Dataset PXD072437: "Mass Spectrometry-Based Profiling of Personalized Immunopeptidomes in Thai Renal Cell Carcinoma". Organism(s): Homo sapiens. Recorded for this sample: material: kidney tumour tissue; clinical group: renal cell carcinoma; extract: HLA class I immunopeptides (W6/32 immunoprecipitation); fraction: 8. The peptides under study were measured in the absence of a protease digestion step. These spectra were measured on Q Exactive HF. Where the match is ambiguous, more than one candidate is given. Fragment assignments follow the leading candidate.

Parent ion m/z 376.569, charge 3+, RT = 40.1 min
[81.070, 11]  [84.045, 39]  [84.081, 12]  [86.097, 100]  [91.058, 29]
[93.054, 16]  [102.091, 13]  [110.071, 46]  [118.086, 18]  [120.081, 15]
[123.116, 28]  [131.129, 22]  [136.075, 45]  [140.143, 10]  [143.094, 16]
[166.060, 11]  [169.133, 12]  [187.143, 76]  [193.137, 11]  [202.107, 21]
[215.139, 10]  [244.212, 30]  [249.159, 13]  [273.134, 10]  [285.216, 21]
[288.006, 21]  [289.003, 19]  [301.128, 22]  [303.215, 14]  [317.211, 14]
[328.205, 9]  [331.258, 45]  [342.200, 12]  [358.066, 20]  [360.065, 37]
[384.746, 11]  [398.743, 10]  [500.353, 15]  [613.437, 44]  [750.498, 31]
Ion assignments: 118.09 = y1; 500.35 = y4; 613.44 = y5; 750.50 = y6; 215.14 = b2; 187.14 = a2; 273.13 = int YH-28; 301.13 = int YH; 86.10 = imm(L/I); 110.07 = imm(H); 136.08 = imm(Y)
What it could be:
1) TLYHLRLLV (confident)
Formula: C54H90N14O12
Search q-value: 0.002
From protein: NADH dehydrogenase [ubiquinone] 1 alpha subcomplex subunit 10, mitochondrial (NDUFA10, O95299)
Measured neutral mass: 1126.685 Da